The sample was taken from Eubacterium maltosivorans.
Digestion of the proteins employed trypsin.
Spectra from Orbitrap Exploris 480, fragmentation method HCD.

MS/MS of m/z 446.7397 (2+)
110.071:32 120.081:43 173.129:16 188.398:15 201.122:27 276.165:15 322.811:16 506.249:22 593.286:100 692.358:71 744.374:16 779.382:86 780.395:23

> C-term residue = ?
Arginine, R.

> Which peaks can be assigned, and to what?
a2 at 173.129, b2 at 201.122, y2 at 276.165, y4 at 506.249, y5 at 593.286, y6 at 692.358, y7 at 779.382

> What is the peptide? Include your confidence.
1) LSVSETTR: 99%

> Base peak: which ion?
m/z 593.286: y5, the last 5 residues (SETTR), charge 1+.

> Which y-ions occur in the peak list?
y2, y4, y5, y6 and y7.

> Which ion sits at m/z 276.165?
m/z 276.165 is y2: the last 2 residues (TR), charge 1+.

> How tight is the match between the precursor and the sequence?
The theoretical value, m/z 446.7404, yields a relative error of -1.5 ppm.